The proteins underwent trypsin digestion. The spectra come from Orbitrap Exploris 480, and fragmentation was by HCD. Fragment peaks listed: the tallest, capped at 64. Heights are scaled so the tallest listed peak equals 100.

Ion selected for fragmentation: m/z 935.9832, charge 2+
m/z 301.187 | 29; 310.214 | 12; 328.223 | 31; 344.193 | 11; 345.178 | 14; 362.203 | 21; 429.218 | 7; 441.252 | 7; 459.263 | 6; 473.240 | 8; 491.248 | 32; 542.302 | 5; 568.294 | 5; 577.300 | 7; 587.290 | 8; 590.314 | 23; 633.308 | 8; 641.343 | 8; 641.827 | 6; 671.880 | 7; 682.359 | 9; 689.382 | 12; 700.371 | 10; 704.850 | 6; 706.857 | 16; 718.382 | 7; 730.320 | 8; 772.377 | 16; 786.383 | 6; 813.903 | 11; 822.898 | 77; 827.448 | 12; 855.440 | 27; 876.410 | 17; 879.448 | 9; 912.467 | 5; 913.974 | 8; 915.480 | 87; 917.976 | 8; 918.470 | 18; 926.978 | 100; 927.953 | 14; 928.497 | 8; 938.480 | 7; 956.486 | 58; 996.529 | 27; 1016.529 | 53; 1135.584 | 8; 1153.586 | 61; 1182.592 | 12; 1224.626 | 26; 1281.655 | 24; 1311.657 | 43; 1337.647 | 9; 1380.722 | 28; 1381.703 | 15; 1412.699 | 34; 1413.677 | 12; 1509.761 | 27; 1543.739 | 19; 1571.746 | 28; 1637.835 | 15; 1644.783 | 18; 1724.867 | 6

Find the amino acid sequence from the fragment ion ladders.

Precursor m/z = 935.9832, charge = 2+, neutral mass = 1869.952 Da.

For the y series, read from the C-terminus and start from water plus a proton (19.018):
y? 362.203: +343.185 = a gap of unknown composition
y? 491.248: +129.045 = E
y? 590.314: +99.066 = V
y? 689.382: +99.068 = V
y? 915.480: +226.098 = tentatively E + P, order unknown
y? 1016.529: +101.049 = T
y? 1153.586: +137.057 = H
y? 1224.626: +71.040 = A
y? 1311.657: +87.031 = S
y? 1412.699: +101.042 = T
y? 1543.739: +131.040 = M
y? 1644.783: +101.044 = T
Whole peptide (MH+) minus the last y ion: 226.18 = a gap consistent with L/I + L/I

The b ions, taken from the N-terminus, build up from a proton (1.007):
b? 328.223: +327.216 = a gap of unknown composition
b? 459.263: +131.040 = M
b? 718.382: +259.119 = tentatively C(+57.02) + V, or K + M, or M + Q, order unknown
b? 855.440: +137.058 = H
b? 956.486: +101.046 = T
b? 1182.592: +226.106 = tentatively E + P, order unknown
b? 1281.655: +99.063 = V
b? 1380.722: +99.067 = V
b? 1509.761: +129.039 = E
b? 1637.835: +128.074 = Q
b? 1724.867: +87.032 = S
Remainder from the last b ion to MH+ minus water: 128.08 = K

Putting the steps together: [226.18]TMTSAHT[226.106]VVEQSK. This is not a full sequence.

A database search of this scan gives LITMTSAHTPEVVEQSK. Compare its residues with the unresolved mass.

- LI: calculated 226.168, observed 226.18
- PE: calculated 226.095, observed 226.106
Its calculated mass is 1869.951 Da, and the precursor gives 1869.952.

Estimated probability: 99%
Fragment matches: 310.21 b3-H2O | 328.22 b3 | 344.19 y3-H2O | 345.18 y3-NH3 | 362.20 y3 | 441.25 b4-H2O | 459.26 b4 | 473.24 y4-H2O | 491.25 y4 | 542.30 b5-H2O | 568.29 y10-H2O++ | 577.30 y10++ | 590.31 y5 | 689.38 y6 | 700.37 b7-H2O | 706.86 y13++ | 718.38 b7 | 772.38 y14++ | 813.90 y15-H2O++ | 822.90 y15++ | 827.45 a8 | 855.44 b8 | 879.45 y16++ | 915.48 y8 | 926.98 prec-H2O++ | 928.50 a9 | 938.48 b9-H2O | 956.49 b9 | 1016.53 y9 | 1135.58 y10-H2O | 1153.59 y10 | 1182.59 b11 | 1224.63 y11 | 1281.66 b12 | 1311.66 y12 | 1380.72 b13 | 1412.70 y13 | 1509.76 b14 | 1543.74 y14 | 1637.84 b15 | 1644.78 y15 | 1724.87 b16